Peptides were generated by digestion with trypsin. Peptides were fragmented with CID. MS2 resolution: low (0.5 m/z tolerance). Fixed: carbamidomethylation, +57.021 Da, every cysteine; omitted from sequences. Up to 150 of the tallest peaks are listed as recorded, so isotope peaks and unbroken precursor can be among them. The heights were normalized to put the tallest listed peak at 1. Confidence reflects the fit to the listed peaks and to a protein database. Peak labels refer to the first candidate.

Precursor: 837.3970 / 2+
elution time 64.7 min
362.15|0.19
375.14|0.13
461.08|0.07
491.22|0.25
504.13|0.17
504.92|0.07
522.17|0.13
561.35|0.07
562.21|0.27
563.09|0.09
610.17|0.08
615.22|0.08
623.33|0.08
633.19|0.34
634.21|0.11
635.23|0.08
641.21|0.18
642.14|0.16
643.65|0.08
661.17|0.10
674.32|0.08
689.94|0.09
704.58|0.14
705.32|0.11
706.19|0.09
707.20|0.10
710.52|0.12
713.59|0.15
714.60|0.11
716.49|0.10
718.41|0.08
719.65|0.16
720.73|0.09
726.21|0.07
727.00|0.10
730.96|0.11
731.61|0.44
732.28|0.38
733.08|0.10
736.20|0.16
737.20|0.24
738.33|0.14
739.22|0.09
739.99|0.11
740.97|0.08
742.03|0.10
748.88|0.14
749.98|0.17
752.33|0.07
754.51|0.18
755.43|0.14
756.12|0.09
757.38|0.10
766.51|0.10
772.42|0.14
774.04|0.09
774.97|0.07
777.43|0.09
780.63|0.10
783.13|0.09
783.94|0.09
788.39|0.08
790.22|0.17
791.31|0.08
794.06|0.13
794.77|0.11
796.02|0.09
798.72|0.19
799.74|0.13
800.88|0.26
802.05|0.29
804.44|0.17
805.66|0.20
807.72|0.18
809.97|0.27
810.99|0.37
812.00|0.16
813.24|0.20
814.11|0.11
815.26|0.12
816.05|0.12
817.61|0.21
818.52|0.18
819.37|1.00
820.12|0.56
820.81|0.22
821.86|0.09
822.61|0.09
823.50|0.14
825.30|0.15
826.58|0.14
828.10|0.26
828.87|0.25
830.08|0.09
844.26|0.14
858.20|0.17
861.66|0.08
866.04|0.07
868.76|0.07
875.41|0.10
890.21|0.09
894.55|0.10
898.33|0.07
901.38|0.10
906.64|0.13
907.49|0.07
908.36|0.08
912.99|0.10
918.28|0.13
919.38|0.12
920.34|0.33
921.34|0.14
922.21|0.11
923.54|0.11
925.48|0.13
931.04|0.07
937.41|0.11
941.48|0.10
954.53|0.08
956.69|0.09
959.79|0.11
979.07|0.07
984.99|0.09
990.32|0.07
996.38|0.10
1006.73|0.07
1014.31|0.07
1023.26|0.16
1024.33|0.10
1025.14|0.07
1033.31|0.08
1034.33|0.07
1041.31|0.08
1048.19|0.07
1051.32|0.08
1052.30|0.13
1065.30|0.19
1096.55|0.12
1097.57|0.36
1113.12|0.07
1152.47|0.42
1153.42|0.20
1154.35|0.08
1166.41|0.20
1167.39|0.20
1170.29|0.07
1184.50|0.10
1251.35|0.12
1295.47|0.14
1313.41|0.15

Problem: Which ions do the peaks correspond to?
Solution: 375.14 = y3, 504.13 = y4 or b5-H2O, 522.17 = b5, 615.22 = y5-H2O, 623.33 = b6, 633.19 = y5, 634.21 = y5 iso1, 732.28 = y6, 920.34 = y8, 921.34 = y8 iso1, 1041.31 = b10, 1051.32 = y9, 1152.47 = y10, 1153.42 = y10 iso1, 1170.29 = b11

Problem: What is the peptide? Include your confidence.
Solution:
1. GFAFVTMSTVEEAER - 0.99

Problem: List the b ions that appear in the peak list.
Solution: b5, b6, b10 and b11.

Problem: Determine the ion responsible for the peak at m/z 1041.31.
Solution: The annotation at m/z 1041.31 is b10, which stands for the first 10 residues (GFAFVTMSTV), charge 1+.

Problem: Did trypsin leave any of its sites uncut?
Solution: None present.